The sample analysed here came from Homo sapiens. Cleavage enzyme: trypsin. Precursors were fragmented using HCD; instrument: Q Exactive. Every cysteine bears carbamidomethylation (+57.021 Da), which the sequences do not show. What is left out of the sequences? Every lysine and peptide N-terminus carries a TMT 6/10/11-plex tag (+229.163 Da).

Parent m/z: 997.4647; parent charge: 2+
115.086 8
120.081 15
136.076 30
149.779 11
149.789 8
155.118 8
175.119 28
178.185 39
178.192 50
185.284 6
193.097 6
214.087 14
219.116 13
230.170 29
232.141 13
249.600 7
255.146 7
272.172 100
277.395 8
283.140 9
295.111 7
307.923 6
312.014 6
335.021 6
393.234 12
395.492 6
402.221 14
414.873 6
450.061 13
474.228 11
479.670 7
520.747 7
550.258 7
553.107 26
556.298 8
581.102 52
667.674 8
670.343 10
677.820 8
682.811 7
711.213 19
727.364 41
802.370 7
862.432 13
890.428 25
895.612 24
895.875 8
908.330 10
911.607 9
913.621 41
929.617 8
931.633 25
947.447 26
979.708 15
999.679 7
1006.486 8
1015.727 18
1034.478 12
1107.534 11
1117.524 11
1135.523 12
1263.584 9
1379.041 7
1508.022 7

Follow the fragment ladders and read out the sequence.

Precursor at m/z 997.4647 and 2+, hence neutral mass 1992.915 Da.

b series, reading in from the N-terminus, initial value a proton (1.007):
b1 393.234: +392.227 = Y with the terminal +229.16
b2 556.298: +163.064 = Y
b ion 670.343: +114.045 = maybe N, or G + G
b ion 727.364: +57.021 = G
b ion 890.428: +163.064 = Y
b ion 947.447: +57.019 = G
b ion 1034.478: +87.031 = S
b ion 1135.523: +101.045 = T
b ion 1263.584: +128.061 = Q
Gap between the last b ion and the whole peptide (MH+, less water): 712.33 = an unassigned stretch

Reading, N- to C-terminus: YY[114.045 Da]GYGSTQ[712.33 Da] (unresolved stretches are given as masses).

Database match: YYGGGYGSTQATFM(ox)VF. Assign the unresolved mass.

114.045 Da is GG, whose residues add up to 114.043.
712.33 Da is ATFM(ox)VF, whose residues add up to 712.325.
Total: 1992.913 Da calculated, 1992.915 Da from the precursor.

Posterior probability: 99%
Annotated peaks: 393.23 b1 +Y; 556.30 b2 +Y; 670.34 b4 +GG; 727.36 b5 +G; 890.43 b6 +Y; 947.45 b7 +G; 1034.48 b8 +S; 1135.52 b9 +T; 1263.58 b10 +Q; 1117.52 b9-H2O; 862.43 a6; 1006.49 a8; 1107.53 a9; 120.08 imm(F); 136.08 imm(Y); 230.17 cleaved tag